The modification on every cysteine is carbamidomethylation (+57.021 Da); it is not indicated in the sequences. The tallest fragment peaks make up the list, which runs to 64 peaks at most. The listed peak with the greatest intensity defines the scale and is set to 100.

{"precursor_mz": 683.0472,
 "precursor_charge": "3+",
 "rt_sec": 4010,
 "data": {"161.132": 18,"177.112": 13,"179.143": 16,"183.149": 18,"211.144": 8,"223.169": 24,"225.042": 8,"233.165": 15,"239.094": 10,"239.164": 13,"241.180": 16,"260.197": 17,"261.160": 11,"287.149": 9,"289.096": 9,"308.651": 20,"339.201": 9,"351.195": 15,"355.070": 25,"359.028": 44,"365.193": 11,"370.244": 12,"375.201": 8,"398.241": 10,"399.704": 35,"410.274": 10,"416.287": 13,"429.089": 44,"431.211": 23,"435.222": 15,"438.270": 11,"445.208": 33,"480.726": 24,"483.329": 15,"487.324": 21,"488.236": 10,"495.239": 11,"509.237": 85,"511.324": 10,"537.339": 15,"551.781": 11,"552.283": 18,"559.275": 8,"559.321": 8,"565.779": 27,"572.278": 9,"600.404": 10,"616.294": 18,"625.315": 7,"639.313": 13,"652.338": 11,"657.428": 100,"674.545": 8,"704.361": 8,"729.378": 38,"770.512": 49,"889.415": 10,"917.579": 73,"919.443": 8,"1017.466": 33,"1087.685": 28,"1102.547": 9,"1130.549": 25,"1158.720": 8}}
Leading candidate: HNHVAGLCAGLFLGIAGVIK
How sure: 0.99
Competing matches: none
Modifications: only the fixed ones
Theoretical neutral mass: 2046.1197 Da
Precursor error: +0.0 ppm
Cleavages seen: 14 of 19
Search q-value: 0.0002
Source protein: NADH dehydrogenase [ubiquinone] 1 alpha subcomplex subunit 11 (ND-B14.7, Q7JYH3)
Taxon: Drosophila melanogaster
Observed mass: 2046.120 Da
Residues whose order the peaks leave open: H1-V4, G17-V18, I19-K20
Assignments:
y2 +IK: 260.197
y4 +GV: 416.287
y5 +A: 487.324
y6 +I: 600.404
y7 +G: 657.428
y8 +L: 770.512
y9 +F: 917.579
y11 +GL: 1087.685
y12 +A: 1158.720
b4: 488.236
b5 +A: 559.275
b6 +G: 616.294
b6(2+): 308.651
b7 +L: 729.378
b7(2+): 365.193
b8 +C: 889.415
b8(2+): 445.208
b9(2+) +A: 480.726
b10 +G: 1017.466
b10(2+): 509.237
b11 +L: 1130.549
b11(2+): 565.779
b12(2+) +F: 639.313
internal LF-CO: 233.165
internal LF: 261.160
internal CAG: 289.096

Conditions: Species sampled: Drosophila melanogaster. Sample conditions: material: ovary; extract: streptavidin-enriched biotinylated peptides. Protease used: trypsin. Precursors were fragmented using HCD; instrument: Orbitrap Eclipse.